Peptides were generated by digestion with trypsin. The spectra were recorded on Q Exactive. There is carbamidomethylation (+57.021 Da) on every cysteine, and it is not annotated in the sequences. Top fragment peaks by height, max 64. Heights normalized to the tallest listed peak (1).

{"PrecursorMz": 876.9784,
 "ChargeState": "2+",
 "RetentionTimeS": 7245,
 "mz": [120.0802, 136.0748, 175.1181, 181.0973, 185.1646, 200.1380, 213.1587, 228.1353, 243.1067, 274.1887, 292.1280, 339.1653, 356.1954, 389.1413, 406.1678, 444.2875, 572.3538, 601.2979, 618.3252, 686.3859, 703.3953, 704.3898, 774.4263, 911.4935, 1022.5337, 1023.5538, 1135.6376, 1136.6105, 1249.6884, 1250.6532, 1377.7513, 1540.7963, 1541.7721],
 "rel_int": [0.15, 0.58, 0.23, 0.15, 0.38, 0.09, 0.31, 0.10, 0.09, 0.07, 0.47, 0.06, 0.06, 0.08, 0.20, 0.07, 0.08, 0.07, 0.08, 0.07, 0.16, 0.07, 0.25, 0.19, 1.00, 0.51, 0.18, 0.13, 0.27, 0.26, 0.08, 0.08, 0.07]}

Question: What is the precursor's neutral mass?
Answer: The expression (m/z − 1.00728) × 2 evaluates to 1751.942 Da.

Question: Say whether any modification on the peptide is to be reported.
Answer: No, none to report.

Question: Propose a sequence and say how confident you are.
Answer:
1. LVYQNIFTAMQAVVR	99%

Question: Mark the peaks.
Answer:
- y9, 1022.5337
- Imm-Y, 136.0748
- internal-YQ, 292.1280
- a2, 185.1646
- b2, 213.1587
- y11, 1249.6884
- y7, 774.4263
- y1, 175.1181
- y10, 1135.6376
- y6, 703.3953
- Imm-F, 120.0802
- internal-NI, 228.1353
- internal-NI-CO, 200.1380
- y5, 572.3538
- b5, 618.3252
- y13, 1540.7963
- y12, 1377.7513
- y4, 444.2875
- y2, 274.1887
- b5-NH3, 601.2979
- internal-QNI, 356.1954

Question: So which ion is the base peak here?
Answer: The annotation at m/z 1022.5337 is y9, which stands for the last 9 residues (FTAMQAVVR), charge 1+.

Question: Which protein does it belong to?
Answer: Guanine nucleotide-binding protein subunit alpha-11 (Gna11, Q9JID2), residues 78 to 92.

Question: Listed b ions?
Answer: b2 and b5.